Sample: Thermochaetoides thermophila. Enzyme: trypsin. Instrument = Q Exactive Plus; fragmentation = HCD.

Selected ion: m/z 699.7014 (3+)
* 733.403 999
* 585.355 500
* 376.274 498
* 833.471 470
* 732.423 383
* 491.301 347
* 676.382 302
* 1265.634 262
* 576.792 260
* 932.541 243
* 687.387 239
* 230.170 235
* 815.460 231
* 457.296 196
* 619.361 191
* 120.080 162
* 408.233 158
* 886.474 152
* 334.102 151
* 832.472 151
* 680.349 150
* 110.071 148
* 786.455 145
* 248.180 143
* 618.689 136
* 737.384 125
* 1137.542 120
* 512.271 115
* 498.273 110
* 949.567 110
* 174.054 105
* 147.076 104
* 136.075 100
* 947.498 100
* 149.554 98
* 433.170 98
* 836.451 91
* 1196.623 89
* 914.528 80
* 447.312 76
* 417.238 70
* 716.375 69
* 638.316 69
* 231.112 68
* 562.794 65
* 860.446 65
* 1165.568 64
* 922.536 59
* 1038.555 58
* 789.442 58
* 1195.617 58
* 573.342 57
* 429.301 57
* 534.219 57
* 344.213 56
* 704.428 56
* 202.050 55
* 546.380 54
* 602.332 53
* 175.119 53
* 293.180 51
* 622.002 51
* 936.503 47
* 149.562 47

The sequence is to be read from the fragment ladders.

Precursor at m/z 699.7014 and 3+, hence neutral mass 2096.082 Da.

For the y series, read from the C-terminus and start from water plus a proton (19.018):
y1 376.274: +357.256 = K(+229.16)
y2 491.301: +115.027 = D
y3 619.361: +128.060 = Q
y4 676.382: +57.021 = G
y5 733.403: +57.021 = G
y6 832.472: +99.069 = V
y7 947.498: +115.026 = D
y ion 1165.568: +218.070 = a gap consistent with A + M(+15.99), or M + S
From the last y ion up to MH+: 931.52 = a gap, not read here

b series, reading in from the N-terminus, initial value a proton (1.007):
b1 344.213: +343.206 = N with the terminal +229.16
b2 457.296: +113.083 = L/I
b3 585.355: +128.059 = Q
b4 732.423: +147.068 = F
b5 833.471: +101.048 = T
b6 932.541: +99.070 = V
b ion 1265.634: +333.093 = a gap, not read here

From these steps alone: (tmt)-NLQFTV<218.070>DVGGQDK(tmt). L = Leu or Ile.

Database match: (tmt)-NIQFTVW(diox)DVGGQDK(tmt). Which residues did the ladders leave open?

W(diox) weighs 218.069, for the gap of 218.070.
Calculated mass 2096.094 Da; observed 2096.082 Da.

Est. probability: 90%
Fragment matches: 376.27 = y1, 491.30 = y2, 619.36 = y3, 676.38 = y4, 733.40 = y5, 832.47 = y6, 947.50 = y7, 1165.57 = y8, 344.21 = b1, 457.30 = b2, 585.36 = b3, 732.42 = b4, 833.47 = b5, 932.54 = b6, 1265.63 = b8, 602.33 = y3-NH3, 716.38 = y5-NH3, 815.46 = b5-H2O, 914.53 = b6-H2O, 429.30 = a2, 704.43 = a4, 334.10 = internal W(diox)D, 433.17 = internal VW(diox)D, 534.22 = internal TVW(diox)D, 120.08 = F immonium, 230.17 = whole tag